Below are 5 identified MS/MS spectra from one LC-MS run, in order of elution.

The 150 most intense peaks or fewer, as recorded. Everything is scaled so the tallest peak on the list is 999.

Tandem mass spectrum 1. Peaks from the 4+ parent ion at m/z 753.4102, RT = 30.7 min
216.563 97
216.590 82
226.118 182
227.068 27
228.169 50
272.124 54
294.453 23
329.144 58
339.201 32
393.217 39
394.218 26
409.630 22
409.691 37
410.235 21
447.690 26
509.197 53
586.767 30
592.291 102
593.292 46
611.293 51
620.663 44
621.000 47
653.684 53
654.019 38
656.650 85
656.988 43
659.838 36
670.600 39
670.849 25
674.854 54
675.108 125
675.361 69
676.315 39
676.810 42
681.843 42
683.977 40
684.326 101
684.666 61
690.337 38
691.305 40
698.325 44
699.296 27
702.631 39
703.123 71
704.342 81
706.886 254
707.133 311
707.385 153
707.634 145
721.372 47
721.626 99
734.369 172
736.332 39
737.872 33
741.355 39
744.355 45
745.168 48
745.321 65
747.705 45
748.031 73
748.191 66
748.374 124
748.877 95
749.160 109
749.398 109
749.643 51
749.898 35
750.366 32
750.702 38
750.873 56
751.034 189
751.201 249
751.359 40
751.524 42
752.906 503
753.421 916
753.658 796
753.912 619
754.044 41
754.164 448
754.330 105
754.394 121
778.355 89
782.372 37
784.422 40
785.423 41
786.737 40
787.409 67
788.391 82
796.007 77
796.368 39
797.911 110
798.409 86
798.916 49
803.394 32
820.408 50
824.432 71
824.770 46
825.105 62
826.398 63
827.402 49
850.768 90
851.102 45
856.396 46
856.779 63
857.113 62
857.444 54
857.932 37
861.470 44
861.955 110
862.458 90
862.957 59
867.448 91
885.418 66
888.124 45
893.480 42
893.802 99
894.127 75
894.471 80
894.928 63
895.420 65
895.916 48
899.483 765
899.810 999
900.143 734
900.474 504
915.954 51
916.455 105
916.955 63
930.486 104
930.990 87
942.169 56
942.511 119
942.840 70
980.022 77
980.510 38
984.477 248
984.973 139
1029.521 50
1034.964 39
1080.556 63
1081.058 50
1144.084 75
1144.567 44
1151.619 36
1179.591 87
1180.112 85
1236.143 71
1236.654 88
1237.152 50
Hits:
1) SVKPQLAQAEVHKVPRPENEQLRNDK (highly likely, 90%)
Modified residues: none
Formula: C129H216N42O41
Calculated monoisotopic mass: 3009.6108 Da
Cleavages seen: 10 of 25
Protein match: LSM14A mRNA processing body assembly factor (Lsm14a, F6X2V9)
Protein positions: 172-197
Fragment matches: internal QAE = 329.144, internal PQL = 339.201, internal PQLA = 410.235, y(15)(3+) = 620.663, y(15)(3+) 13C = 621.000, y(16)(3+) = 653.684, y(16)(3+) 13C = 654.019, y(23)(4+) = 674.854, y(23)(4+) 13C = 675.108, y(23)(4+) 13C2 = 675.361, y(12)(2+) = 748.374, y(12)(2+) 13C = 748.877, y(20)(3+) = 786.737, y(13)(2+) = 797.911, y(13)(2+) 13C = 798.409, y(13)(2+) 13C2 = 798.916, y(21)(3+) = 824.432, y(21)(3+) 13C = 824.770, y(21)(3+) 13C2 = 825.105, y(14)(2+) = 861.955, y(14)(2+) 13C = 862.458, y(14)(2+) 13C2 = 862.957, y(23)(3+) = 899.483, y(23)(3+) 13C = 899.810, y(23)(3+) 13C2 = 900.143, y(23)(3+) 13C3 = 900.474, y(15)(2+) = 930.486, y(15)(2+) 13C = 930.990, y(24)(3+) = 942.169, y(24)(3+) 13C = 942.511, y(24)(3+) 13C2 = 942.840, y(16)(2+) = 980.022, y(19)(2+) = 1144.084, b(11) = 1151.619, y(20)(2+) = 1179.591, y(21)(2+) = 1236.143, y(21)(2+) 13C = 1236.654, y(21)(2+) 13C2 = 1237.152

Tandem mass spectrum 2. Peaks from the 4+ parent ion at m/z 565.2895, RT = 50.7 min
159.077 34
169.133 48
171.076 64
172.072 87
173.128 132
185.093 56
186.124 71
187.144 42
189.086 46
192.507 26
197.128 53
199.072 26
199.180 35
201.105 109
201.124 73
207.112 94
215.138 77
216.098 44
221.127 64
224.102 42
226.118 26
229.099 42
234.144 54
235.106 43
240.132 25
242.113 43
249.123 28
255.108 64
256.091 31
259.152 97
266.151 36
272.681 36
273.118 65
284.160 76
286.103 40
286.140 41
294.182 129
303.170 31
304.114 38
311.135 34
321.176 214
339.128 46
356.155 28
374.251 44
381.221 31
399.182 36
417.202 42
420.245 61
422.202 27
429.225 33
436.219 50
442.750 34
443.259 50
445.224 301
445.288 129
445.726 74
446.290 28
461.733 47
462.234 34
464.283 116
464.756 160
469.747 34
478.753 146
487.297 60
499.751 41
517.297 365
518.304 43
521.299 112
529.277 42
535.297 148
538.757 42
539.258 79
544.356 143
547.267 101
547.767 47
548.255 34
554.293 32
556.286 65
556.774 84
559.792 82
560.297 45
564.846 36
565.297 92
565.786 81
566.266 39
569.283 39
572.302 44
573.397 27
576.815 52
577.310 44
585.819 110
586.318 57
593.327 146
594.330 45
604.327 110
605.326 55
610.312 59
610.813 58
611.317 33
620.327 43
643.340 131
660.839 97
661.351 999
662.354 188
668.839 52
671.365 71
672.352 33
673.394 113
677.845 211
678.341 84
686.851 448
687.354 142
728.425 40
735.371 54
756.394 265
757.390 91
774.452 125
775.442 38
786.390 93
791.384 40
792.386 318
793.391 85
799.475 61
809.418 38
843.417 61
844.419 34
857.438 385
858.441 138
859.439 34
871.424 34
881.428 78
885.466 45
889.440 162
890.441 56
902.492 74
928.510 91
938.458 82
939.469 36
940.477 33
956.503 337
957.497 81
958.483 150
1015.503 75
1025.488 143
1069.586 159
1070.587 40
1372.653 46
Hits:
1) FSLKEFGETTSEQTEVAARK (highly likely, 90%)
Modified residues: none
Formula: C98H156N26O35
Calculated monoisotopic mass: 2257.1226 Da
Cleavages seen: 12 of 19
Protein match: Supervillin (Svil, Q8K4L3)
Protein positions: 1010-1029
Fragment matches: a(2) = 207.112, b(2) = 235.106, y(5)(2+) = 272.681, b(5)(2+) = 303.170, y(3) = 374.251, y(8)-H2O(2+) = 442.750, y(4) = 445.288, y(4) 13C = 446.290, y(5) = 544.356, y(10)(2+) = 559.792, y(10)(2+) 13C = 560.297, y(11)(2+) = 610.312, y(11)(2+) 13C = 610.813, y(11)(2+) 13C2 = 611.317, y(12)(2+) = 660.839, y(6) = 673.394, b(6)-NH3 = 735.371, y(7) = 774.452, b(7)-NH3 = 792.386, b(7)-NH3 13C = 793.391, b(7) = 809.418, y(8)-NH3 = 885.466, y(8) = 902.492, b(8) = 938.458, b(8) 13C = 939.469, b(8) 13C2 = 940.477
Likely co-fragmented peptide: GKEKEVDGLLTSDPMGSPVSSK, 4+, precursor 566.04. Ions: b(2) = 186.124, y(2) = 234.144, y(3) = 321.176, y(4) = 420.245, b(4) = 443.259, y(5) = 517.297, b(5) = 572.302, y(6) = 604.327, y(7) = 661.351, b(8) = 843.417, y(9) = 889.440, b(9) = 956.503, b(10) = 1069.586

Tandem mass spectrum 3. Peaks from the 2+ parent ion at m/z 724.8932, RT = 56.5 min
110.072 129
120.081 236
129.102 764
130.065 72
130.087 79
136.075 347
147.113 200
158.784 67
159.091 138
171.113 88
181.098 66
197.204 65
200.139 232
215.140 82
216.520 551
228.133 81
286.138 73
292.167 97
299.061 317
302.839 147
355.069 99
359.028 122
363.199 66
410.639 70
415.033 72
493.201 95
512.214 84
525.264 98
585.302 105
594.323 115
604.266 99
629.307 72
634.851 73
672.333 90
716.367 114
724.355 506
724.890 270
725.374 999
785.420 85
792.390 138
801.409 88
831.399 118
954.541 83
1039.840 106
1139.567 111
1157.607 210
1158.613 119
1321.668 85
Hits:
1) KYATLSLFNTYK (almost certain, 99%)
Modified residues: none
Formula: C69H105N15O19
Calculated monoisotopic mass: 1447.7711 Da
Cleavages seen: 6 of 11
Protein match: Protein PRRC2C (Prrc2c, Q3TLH4)
Protein positions: 16-27
Fragment matches: imm(F) = 120.081, y(1)-H2O = 129.102, y(1)-NH3 = 130.087, imm(Y) = 136.075, y(1) = 147.113, b(2) = 292.167, b(3) = 363.199, y(4) = 525.264, y(5) = 672.333, precursor-NH3(2+) = 716.367, precursor(2+) = 724.890, y(6) = 785.420, y(10) = 1157.607, y(10) 13C = 1158.613

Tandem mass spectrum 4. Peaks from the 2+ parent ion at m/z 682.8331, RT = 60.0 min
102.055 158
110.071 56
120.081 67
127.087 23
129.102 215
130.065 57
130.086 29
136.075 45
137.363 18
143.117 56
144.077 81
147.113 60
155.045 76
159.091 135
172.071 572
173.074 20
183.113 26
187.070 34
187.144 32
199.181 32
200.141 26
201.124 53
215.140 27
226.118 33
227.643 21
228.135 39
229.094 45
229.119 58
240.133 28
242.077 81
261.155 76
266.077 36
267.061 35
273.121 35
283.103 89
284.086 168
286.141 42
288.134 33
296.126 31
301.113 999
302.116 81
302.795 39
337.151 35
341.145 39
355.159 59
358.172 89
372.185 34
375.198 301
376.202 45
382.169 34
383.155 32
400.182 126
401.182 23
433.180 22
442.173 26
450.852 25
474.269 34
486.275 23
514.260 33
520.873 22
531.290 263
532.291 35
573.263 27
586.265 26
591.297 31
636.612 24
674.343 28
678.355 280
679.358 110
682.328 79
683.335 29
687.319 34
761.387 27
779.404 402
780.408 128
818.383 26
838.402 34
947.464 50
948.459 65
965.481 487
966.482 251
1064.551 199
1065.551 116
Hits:
1) NGEVWTFGVNNK (almost certain, 99%)
Modified residues: none
Formula: C61H89N17O19
Calculated monoisotopic mass: 1363.6521 Da
Cleavages seen: 10 of 11
Protein match: E3 ubiquitin-protein ligase MYCBP2 (Mycbp2, Q7TPH6)
Protein positions: 699-710
Fragment matches: imm(E) = 102.055, imm(F) = 120.081, y(1)-H2O = 129.102, y(1)-NH3 = 130.086, a(2) = 144.077, y(1) = 147.113, b(2)-NH3 = 155.045, imm(W) = 159.091, b(2) = 172.071, b(2) 13C = 173.074, internal GE = 187.070, internal EV-CO = 201.124, internal NN = 229.094, internal EV = 229.119, y(2) = 261.155, a(3) = 273.121, b(3)-H2O = 283.103, b(3)-NH3 = 284.086, internal GEV = 286.141, internal WT = 288.134, b(3) = 301.113, b(3) 13C = 302.116, y(3)-NH3 = 358.172, a(4) = 372.185, y(3) = 375.198, y(3) 13C = 376.202, b(4)-H2O = 382.169, b(4)-NH3 = 383.155, b(4) = 400.182, b(4) 13C = 401.182, y(4) = 474.269, y(5)-NH3 = 514.260, y(5) = 531.290, y(5) 13C = 532.291, b(5) = 586.265, y(6) = 678.355, y(6) 13C = 679.358, y(7)-H2O = 761.387, y(7) = 779.404, y(7) 13C = 780.408, y(8)-H2O = 947.464, y(8)-NH3 = 948.459, y(8) = 965.481, y(8) 13C = 966.482, y(9) = 1064.551, y(9) 13C = 1065.551

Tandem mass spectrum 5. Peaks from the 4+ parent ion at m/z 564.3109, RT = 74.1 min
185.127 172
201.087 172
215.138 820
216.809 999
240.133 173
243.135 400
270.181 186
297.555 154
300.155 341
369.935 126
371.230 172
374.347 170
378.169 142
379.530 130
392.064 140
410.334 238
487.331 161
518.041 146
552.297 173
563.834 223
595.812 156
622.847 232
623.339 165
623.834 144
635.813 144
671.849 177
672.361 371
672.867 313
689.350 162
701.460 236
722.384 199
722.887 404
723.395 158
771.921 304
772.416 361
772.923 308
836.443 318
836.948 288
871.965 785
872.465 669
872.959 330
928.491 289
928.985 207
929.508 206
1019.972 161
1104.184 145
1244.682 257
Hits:
1) LEGVLAEVAQHYQDTLIRAK (almost certain, 99%)
Modified residues: none
Formula: C100H164N28O31
Calculated monoisotopic mass: 2253.2117 Da
Cleavages seen: 10 of 19
Protein match: Ras GTPase-activating-like protein IQGAP1 (Iqgap1, Q9JKF1)
Protein positions: 568-587
Fragment matches: internal LA = 185.127, internal AE = 201.087, a(2) = 215.138, b(2) = 243.135, internal GVL = 270.181, b(3) = 300.155, y(4) = 487.331, y(10)(2+) = 622.847, y(6) = 701.460, y(12)(2+) = 722.384, y(13)(2+) = 771.921, y(13)(2+) 13C = 772.416, y(13)(2+) 13C2 = 772.923, y(14)(2+) = 836.443, y(14)(2+) 13C = 836.948, y(15)(2+) = 871.965, y(15)(2+) 13C = 872.465, y(15)(2+) 13C2 = 872.959, y(16)(2+) = 928.491, y(16)(2+) 13C = 928.985, y(10) = 1244.682

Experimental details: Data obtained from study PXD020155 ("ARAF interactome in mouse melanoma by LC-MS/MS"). Sampled organism(s): Mus musculus. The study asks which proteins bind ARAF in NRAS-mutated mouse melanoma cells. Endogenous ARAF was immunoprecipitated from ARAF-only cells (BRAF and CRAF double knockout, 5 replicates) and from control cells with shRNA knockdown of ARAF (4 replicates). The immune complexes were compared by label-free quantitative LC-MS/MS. Conditions of this sample: strain: NRAS-mutated mouse melanoma cells; material: cultured melanoma cells; medium: HAM F-12 with 10% fetal bovine serum; extract: anti-ARAF immunoprecipitation, on-bead tryptic digest. Proteolytic enzyme: trypsin. Acquisition: HCD on Q Exactive HF-X.